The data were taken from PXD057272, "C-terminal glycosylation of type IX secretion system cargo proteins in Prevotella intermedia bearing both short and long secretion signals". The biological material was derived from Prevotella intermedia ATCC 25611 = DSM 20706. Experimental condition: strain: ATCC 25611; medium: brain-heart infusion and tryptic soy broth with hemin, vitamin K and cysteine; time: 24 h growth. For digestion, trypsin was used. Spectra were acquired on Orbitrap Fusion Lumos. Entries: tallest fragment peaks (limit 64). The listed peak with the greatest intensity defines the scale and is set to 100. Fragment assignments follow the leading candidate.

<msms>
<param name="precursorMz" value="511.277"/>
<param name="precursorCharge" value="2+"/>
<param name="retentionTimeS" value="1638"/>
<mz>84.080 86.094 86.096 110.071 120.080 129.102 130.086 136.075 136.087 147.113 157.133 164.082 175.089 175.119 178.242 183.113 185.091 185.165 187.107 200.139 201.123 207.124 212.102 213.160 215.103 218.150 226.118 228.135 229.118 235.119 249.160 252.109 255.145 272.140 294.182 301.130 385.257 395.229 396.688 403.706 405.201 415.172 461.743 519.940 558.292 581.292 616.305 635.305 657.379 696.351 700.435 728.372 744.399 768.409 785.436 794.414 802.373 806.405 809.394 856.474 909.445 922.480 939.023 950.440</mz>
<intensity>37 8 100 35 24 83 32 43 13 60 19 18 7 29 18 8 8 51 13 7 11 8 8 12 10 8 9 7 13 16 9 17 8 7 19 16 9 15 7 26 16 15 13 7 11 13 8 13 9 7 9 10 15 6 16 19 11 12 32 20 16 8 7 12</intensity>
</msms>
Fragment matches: imm L/I = 86.096, y(1)-H2O = 129.102, y(1) = 147.113, a(2) = 185.165, imm K-NH3 = 84.080, imm H = 110.071, y(6) = 809.394, y(1)-NH3 = 130.086, imm F = 120.080, y(2) = 294.182, y(6)^2+ = 405.201, y(3) = 395.229, int NH(+15.99)F = 415.172, y(7)^2+ = 461.743, b(2) = 213.160, b(6) = 728.372, y(7) = 922.480, y(6)-NH3^2+ = 396.688
Potential peptides:
* VLNH(+15.99)FTFK (confidence 45%)
Observed mass: 1020.539 Da